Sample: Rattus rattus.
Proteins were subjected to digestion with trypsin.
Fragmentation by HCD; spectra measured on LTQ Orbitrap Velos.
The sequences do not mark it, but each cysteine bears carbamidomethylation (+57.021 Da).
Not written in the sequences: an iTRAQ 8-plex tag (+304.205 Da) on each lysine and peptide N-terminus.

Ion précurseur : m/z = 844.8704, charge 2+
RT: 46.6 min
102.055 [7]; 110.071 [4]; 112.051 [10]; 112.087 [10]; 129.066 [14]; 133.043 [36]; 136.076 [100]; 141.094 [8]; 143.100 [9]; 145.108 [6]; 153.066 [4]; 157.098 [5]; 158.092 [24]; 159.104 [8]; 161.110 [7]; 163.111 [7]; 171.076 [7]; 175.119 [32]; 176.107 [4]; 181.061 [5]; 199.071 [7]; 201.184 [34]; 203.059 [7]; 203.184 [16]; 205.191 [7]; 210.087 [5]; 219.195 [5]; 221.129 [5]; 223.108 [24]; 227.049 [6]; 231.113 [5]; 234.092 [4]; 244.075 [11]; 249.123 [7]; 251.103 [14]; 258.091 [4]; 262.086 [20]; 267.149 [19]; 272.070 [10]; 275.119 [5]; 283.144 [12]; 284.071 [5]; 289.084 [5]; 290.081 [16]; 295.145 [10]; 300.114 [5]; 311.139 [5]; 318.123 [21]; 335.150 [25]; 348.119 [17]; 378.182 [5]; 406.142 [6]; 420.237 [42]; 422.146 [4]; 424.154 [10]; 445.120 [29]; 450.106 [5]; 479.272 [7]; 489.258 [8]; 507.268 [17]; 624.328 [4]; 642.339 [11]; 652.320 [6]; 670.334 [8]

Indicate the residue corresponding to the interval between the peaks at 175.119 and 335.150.
Taking the difference yields 160.031, in agreement with cysteine (C) with carbamidomethylation, residue mass 160.031.

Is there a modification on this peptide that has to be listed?
Nope.

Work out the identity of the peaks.
175.119 = y1 +R, 335.150 = y2 +C, 420.237 = b1 +D, 507.268 = b2 +S, 670.334 = b3 +Y, 158.092 = y1-NH3, 318.123 = y2-NH3, 489.258 = b2-H2O, 652.320 = b3-H2O, 479.272 = a2, 642.339 = a3, 450.106 = internal CEC, 102.055 = immonium E, 112.087 = immonium R-NH3, 133.043 = immonium C(cam), 136.076 = immonium Y

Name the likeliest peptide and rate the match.
DSYFFTCECR, 99%

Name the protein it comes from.
N-lysine methyltransferase SMYD2 (Smyd2, Q7M6Z3, Rattus norvegicus), residues 256 to 265.

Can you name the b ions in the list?
b1, b2 and b3.

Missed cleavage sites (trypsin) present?
Missed cleavages: none.

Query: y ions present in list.
y1 and y2.